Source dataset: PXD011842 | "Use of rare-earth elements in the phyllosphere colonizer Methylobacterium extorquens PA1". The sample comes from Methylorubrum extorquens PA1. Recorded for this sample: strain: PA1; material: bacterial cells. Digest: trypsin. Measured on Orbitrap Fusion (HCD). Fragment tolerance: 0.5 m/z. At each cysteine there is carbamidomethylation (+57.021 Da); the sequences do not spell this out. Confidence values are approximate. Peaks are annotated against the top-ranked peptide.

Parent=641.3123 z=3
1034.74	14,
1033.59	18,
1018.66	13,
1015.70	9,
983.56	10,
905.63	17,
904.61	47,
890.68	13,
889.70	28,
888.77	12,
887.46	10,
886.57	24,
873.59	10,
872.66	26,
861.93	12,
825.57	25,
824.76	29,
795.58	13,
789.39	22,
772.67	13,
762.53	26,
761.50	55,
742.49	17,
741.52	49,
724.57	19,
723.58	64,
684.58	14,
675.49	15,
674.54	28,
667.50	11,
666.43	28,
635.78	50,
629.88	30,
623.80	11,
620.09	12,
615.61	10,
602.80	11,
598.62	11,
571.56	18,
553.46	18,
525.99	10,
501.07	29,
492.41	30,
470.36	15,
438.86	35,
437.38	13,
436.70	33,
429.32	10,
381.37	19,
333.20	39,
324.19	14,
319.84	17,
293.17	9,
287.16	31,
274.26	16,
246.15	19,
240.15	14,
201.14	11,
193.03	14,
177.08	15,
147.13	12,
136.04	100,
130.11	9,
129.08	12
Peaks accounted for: 147.13 = y1 +K | 333.20 = y2 +W | 470.36 = y3 +H | 674.54 = y5 +GF | 761.50 = y6 +S | 381.37 = y6^2+ | 889.70 = y7 +Q | 1018.66 = y8 +E | 620.09 = y10^2+ +GY | 598.62 = y15^3+ | 201.14 = b2 +EA | 571.56 = b5 +VRD | 684.58 = b6 +I | 741.52 = b7 +G | 904.61 = b8 +Y | 1033.59 = b9 +E | 795.58 = b14^2+ | 553.46 = b5-H2O | 666.43 = b6-H2O | 723.58 = b7-H2O | 635.78 = parent-H2O^3+ | 136.04 = imm(Y) | 667.50 = b6-H2O iso1 | 675.49 = y5 iso1 | 724.57 = b7-H2O iso1 | 742.49 = b7 iso1 | 762.53 = y6 iso1 | 890.68 = y7 iso1 | 905.63 = b8 iso1 | 1034.74 = b9 iso1
Leading candidate: EAVRDIGYEQSGFHWK 0.99
Chemical formula: C87H124N24O26; Calculated mass: 1920.9119 Da; Error: +1.7 ppm; Intensity explained: 57%; Cleavages seen: 12 of 15; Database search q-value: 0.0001; From protein: S-adenosylmethionine synthase (metK, A9W731); Position in protein: 76-91; Species: Methylorubrum extorquens; Measured neutral mass: 1920.915 Da; Residues whose order the peaks leave open: V3-D5, G12-F13